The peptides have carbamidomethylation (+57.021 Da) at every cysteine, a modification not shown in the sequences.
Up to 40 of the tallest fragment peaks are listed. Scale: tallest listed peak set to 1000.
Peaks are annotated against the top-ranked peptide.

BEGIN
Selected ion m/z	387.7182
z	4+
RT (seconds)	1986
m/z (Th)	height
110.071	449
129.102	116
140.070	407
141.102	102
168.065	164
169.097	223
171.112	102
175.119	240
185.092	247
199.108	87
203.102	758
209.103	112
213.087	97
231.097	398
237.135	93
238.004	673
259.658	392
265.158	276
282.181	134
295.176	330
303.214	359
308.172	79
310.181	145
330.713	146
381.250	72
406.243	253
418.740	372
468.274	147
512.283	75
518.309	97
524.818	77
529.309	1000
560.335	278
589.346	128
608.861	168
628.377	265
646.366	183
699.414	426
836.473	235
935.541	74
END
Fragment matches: {"H immonium": 110.071, "internal-PA-CO": 141.102, "internal-PA": 169.097, "internal-AV": 171.112, "y1": 175.119, "internal-TP": 199.108, "a2": 203.102, "internal-HA": 209.103, "b2-H2O": 213.087, "b2": 231.097, "internal-VH": 237.135, "y4 2+": 265.158, "internal-PAI": 282.181, "y2": 303.214, "internal-VHA": 308.172, "internal-PAIV": 381.250, "y11 3+": 406.243, "y7 2+": 418.740, "y8 2+": 468.274, "y4-NH3": 512.283, "internal-PAIVH": 518.309, "y9 2+": 524.818, "y4": 529.309, "y10 2+": 560.335, "internal-PAIVHA": 589.346, "y11 2+": 608.861, "y5": 628.377, "y6": 699.414, "y7": 836.473, "y8": 935.541}
Likeliest peptide: TETPAIVHAVPEKR (confidence 99%)
Mods: none
Elemental formula: C68H114N20O21
Calculated mass: 1546.8467 Da
Explained intensity: 72%
Backbone bonds with an ion: 11 of 13
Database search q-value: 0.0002
Measured neutral mass: 1546.844 Da

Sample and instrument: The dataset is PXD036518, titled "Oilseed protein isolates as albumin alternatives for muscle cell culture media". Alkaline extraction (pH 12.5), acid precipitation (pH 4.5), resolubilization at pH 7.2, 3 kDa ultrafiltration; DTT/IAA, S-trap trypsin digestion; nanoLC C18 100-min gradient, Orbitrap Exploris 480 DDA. The sample: organism: Glycine max; material: soybean protein isolate; extract: alkaline extraction, acid precipitation, soluble at pH 7.2, ultrafiltration 3 kDa. Digestion was done with trypsin. Instrument and fragmentation method: Orbitrap Exploris 480, HCD.